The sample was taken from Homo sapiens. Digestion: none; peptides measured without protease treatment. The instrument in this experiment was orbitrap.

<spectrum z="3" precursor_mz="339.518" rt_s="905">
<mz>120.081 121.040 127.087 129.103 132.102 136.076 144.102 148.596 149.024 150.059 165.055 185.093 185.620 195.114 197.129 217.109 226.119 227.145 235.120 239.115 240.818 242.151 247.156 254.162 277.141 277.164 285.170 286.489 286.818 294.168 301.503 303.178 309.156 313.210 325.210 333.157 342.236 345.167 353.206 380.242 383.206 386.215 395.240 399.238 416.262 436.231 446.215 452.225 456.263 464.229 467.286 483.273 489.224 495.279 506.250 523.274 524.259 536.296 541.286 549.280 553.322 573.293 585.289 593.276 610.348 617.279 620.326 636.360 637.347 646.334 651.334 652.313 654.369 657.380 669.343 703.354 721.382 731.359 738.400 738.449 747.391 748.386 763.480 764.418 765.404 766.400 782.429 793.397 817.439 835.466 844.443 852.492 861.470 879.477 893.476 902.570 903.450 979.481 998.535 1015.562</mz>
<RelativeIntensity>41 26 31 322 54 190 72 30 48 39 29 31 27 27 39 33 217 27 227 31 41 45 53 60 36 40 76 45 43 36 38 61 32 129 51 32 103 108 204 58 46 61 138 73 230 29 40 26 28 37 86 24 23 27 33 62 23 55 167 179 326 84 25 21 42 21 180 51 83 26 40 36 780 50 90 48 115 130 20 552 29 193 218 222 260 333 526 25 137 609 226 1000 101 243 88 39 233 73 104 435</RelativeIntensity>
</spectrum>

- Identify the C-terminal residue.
  L/I (leucine or isoleucine).

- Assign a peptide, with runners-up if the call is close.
  HPQTHRQL 0.99

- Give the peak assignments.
    132.102 y1
  217.109 b2-H2O
  235.120 b2
  242.151 y2-H2O
  277.164 y4++
  345.167 b3-H2O
  383.206 y6-NH3++
  399.238 y3-NH3
  416.262 y3
  436.231 a4
  446.215 b4-H2O
  464.229 b4
  523.274 internal QTHR
  536.296 y4-NH3
  553.322 y4
  620.326 internal PQTHR
  636.360 y5-H2O
  637.347 y5-NH3
  654.369 y5
  748.386 internal PQTHRQ
  764.418 y6-H2O
  765.404 y6-NH3
  782.429 y6
  861.470 y7-H2O
  879.477 y7